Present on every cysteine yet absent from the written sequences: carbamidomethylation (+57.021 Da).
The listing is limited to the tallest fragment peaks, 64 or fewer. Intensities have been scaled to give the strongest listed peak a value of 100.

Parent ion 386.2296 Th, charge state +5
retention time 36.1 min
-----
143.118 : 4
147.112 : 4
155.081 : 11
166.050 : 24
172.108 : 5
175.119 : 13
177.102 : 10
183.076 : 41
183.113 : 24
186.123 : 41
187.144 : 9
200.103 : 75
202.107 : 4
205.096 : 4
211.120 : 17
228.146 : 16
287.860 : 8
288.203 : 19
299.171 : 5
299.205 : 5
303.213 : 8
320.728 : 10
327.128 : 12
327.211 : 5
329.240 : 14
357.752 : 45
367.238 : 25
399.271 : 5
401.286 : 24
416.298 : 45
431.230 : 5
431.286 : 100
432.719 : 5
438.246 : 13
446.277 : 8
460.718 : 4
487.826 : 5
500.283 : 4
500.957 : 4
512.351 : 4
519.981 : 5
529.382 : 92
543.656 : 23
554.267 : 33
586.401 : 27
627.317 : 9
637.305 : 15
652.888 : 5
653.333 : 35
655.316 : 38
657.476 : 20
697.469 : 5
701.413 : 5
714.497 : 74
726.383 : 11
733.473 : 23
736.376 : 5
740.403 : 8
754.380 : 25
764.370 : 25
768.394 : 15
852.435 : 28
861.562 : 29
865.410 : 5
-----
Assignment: AQVARPGGDTIFGKIIRK - 99%
Formula: C86H147N27O23; Calculated mass: 1926.1163 Da; Precursor error: -2.4 ppm; Share of listed intensity explained: 63%; Bonds covered: 14 of 17; Protein: Adenosine 5'-monophosphoramidase HINT1 (HINT1, P49773); Protein positions: 8-25
Annotated peaks: 147.112 y_1, 155.081 int. PG, 172.108 a_2, 177.102 int. FG-CO, 183.076 b_2-NH3, 186.123 int. GK, 200.103 b_2, 205.096 int. FG, 228.146 int. AR, 287.860 y_7^3+, 299.171 b_3, 299.205 int. GKI, 303.213 y_2, 320.728 y_5-NH3^2+, 327.128 int. PGGD, 327.211 int. VAR, 329.240 y_5^2+, 357.752 y_6^2+, 399.271 y_3-NH3, 416.298 y_3, 431.286 y_7^2+, 446.277 int. IFGK, 487.826 y_8^2+, 512.351 y_4-NH3, 519.981 y_14^3+, 529.382 y_4, 543.656 y_15^3+, 627.317 b_13-NH3^2+, 652.888 y_12^2+, 657.476 y_5, 697.469 y_6-NH3, 701.413 y_13^2+, 714.497 y_6, 852.435 b_9, 861.562 y_7

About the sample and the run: The sample comes from Homo sapiens. Sample conditions: clinical group: rheumatoid arthritis; material: CD14+ monocytes; method: LC-MS/MS Q Exactive. Protein digestion was performed with trypsin. Precursors were fragmented using HCD.